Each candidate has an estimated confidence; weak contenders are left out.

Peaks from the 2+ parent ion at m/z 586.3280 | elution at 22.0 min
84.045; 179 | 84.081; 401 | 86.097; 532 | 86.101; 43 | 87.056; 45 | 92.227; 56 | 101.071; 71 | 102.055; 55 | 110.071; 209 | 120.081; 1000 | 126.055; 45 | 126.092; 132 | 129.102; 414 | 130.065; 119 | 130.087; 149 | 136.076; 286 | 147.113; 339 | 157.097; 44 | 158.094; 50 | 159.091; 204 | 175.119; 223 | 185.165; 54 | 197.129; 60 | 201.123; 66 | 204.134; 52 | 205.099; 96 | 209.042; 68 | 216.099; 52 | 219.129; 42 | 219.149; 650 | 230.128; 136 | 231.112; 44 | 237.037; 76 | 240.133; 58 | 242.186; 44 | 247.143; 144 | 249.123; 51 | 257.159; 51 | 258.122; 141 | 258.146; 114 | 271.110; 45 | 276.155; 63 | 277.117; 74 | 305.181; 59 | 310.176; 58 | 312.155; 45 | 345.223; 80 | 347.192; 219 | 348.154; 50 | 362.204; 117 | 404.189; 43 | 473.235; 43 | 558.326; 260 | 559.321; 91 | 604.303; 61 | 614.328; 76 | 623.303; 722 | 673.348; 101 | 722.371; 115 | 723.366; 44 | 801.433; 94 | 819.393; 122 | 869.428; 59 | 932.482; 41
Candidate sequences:
1. WALKDPVSQK: very strong, 99%
Elemental formula: C54H86N14O15
Calculated mass: 1170.6397 Da
Mass error: +1.5 ppm
Bond coverage: 6 of 9
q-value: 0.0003
Order not shown by the fragments: W1-A2, P6-V7, S8-Q9
Peaks accounted for: imm. Q-NH3 = 84.045 | imm. K-NH3 = 84.081 | imm. L/I = 86.097 | imm. Q = 101.071 | y1-H2O = 129.102 | y1-NH3 = 130.087 | y1 = 147.113 | imm. W = 159.091 | a2 = 230.128 | y2-H2O = 257.159 | b2 = 258.122 | y2-NH3 = 258.146 | internal DPV = 312.155 | b6-H2O++ = 347.192 | y3 = 362.204 | y5 = 558.326 | b5 = 614.328 | y6 = 673.348 | y7 = 801.433

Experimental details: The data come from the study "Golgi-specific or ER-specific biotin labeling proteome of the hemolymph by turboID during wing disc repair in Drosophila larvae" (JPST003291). Organism: Drosophila melanogaster. Larval hemolymph was collected; biotinylated proteins were captured on NeutrAvidin beads, trypsin-digested and desalted on SDB tips. Peptides ran on EASY-nLC 1200 with a C18 nano column and Q Exactive in data-dependent mode, with label-free quantification. The sample: material: larval hemolymph; genotype: fat body Mgat2-V5-TurboID (Golgi-targeted); treatment: wing disc ablation. Enzyme used for proteolysis: trypsin. Acquired on Q Exactive with HCD.